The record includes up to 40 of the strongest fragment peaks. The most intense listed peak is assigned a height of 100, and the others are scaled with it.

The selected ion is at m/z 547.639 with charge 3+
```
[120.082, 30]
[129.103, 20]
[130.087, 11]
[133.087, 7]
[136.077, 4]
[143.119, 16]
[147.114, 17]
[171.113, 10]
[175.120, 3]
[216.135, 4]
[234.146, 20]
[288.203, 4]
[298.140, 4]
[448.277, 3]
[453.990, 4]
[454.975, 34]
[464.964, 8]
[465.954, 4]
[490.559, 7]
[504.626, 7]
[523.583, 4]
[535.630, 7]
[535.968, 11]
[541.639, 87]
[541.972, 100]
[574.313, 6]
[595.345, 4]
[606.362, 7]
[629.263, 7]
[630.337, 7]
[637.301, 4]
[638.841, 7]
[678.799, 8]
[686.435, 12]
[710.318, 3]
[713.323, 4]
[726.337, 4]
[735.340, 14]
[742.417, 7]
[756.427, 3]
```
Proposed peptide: EGDKVRLTFFTLSK (secure)
Mods: none
Molecular formula: C75H121N19O22
Backbone bonds with an ion: 7 of 13
Protein: Interferon-inducible protein AIM2 (AIM2, O14862)
Taxon: Homo sapiens
Precursor neutral mass: 1639.895 Da
Stretches of unproven order: G2-K4, V5-T8, T11-L12
Assignments:
```
[120.082, 30] = imm. F
[129.103, 20] = y1-H2O
[130.087, 11] = y1-NH3
[133.087, 7] = ?
[136.077, 4] = ?
[143.119, 16] = ?
[147.114, 17] = y1
[171.113, 10] = ?
[175.120, 3] = ?
[216.135, 4] = y2-H2O
[234.146, 20] = y2
[288.203, 4] = ?
[298.140, 4] = ?
[448.277, 3] = y4
[453.990, 4] = ?
[454.975, 34] = ?
[464.964, 8] = ?
[465.954, 4] = ?
[490.559, 7] = ?
[504.626, 7] = y13(3+)
[523.583, 4] = ?
[535.630, 7] = ?
[535.968, 11] = ?
[541.639, 87] = prec-H2O(3+)
[541.972, 100] = prec-NH3(3+)
[574.313, 6] = ?
[595.345, 4] = y5
[606.362, 7] = y10(2+)
[629.263, 7] = ?
[630.337, 7] = ?
[637.301, 4] = ?
[638.841, 7] = b11-H2O(2+)
[678.799, 8] = ?
[686.435, 12] = ?
[710.318, 3] = ?
[713.323, 4] = ?
[726.337, 4] = ?
[735.340, 14] = ?
[742.417, 7] = y6
[756.427, 3] = y13(2+)
```

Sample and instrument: The specimen is from Homo sapiens. Proteolysis: trypsin. Peptide fragmentation: HCD.